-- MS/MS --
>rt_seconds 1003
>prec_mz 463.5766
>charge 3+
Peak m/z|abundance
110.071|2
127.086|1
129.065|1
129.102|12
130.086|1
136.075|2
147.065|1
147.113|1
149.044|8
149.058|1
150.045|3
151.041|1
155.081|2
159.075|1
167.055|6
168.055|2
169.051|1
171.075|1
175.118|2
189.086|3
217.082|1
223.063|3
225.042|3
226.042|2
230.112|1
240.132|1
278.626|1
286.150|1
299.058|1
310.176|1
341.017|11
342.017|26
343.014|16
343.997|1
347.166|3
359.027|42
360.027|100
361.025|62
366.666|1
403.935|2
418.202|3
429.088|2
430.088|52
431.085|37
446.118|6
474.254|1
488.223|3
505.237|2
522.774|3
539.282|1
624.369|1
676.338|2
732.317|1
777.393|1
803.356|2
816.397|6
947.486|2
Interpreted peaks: {"y1-H2O": 129.102, "y9 2+": 522.774, "a2": 189.086, "imm(Y)": 136.075, "imm(H)": 110.071, "y8": 947.486, "y5": 676.338, "y1": 147.113, "y4": 539.282, "y6": 777.393, "y2": 310.176, "b2": 217.082, "y1-NH3": 130.086, "y8 2+": 474.254}
Likeliest peptide: SEKPGLTHTQYK
Reliability: 0.90
Calculated monoisotopic mass: 1387.7096 Da; Bonds covered: 8 of 11; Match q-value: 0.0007; Measured neutral mass: 1387.708 Da; Order not shown by the fragments: S1-E2, G5-L6, T9-Q10

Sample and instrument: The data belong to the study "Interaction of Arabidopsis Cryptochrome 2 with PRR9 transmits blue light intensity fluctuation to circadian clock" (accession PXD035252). Organism of origin: Arabidopsis thaliana. Experimental condition: genotype: PRR9:PRR9-GFP transgenic; material: seedlings; treatment: blue light 40 µmol m-2 s-1; time: 5 h blue light from ZT0 (ZT5); medium: MS medium with 3% sucrose; extract: GFP-Trap immunoprecipitation of PRR9-GFP, on-bead trypsin digest. Proteins were subjected to digestion with trypsin. The measurements used Orbitrap Fusion Lumos as the mass spectrometer and HCD for fragmentation.